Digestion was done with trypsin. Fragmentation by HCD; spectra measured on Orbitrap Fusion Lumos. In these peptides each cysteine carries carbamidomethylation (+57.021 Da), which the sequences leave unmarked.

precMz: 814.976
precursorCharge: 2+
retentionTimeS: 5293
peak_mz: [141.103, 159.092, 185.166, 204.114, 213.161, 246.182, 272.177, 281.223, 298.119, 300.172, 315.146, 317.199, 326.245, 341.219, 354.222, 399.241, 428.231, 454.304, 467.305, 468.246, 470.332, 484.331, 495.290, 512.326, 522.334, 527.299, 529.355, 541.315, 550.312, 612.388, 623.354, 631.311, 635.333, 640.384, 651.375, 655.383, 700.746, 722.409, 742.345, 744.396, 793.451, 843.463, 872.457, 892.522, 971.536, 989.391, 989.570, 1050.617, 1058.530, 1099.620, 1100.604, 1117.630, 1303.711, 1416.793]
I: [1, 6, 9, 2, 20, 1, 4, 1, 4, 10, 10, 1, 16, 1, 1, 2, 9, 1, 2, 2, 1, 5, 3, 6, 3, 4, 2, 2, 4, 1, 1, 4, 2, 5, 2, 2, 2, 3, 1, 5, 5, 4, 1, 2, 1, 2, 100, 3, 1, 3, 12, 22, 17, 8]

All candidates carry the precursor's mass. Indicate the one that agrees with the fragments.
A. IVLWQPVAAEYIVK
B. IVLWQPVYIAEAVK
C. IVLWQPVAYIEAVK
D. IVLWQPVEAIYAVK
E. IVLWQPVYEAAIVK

A, which is IVLWQPVAAEYIVK.

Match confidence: 0.99
Peak assignments:
m/z 246.182: y2
m/z 522.334: y4
m/z 651.375: y5
m/z 722.409: y6
m/z 793.451: y7
m/z 892.522: y8
m/z 989.570: y9
m/z 495.290: y9 2+
m/z 1117.630: y10
m/z 1303.711: y11
m/z 1416.793: y12
m/z 213.161: b2
m/z 326.245: b3
m/z 512.326: b4
m/z 640.384: b5
m/z 1099.620: y10-H2O
m/z 1100.604: y10-NH3
m/z 550.312: y10-H2O 2+
m/z 623.354: b5-NH3
m/z 185.166: a2
m/z 484.331: a4
m/z 612.388: a5
m/z 272.177: int. LW-CO
m/z 300.172: int. LW
m/z 315.146: int. WQ
m/z 399.241: int. VLW
m/z 428.231: int. LWQ
m/z 468.246: int. PVAAE
m/z 527.299: int. VLWQ
m/z 631.311: int. PVAAEY
m/z 159.092: imm(W)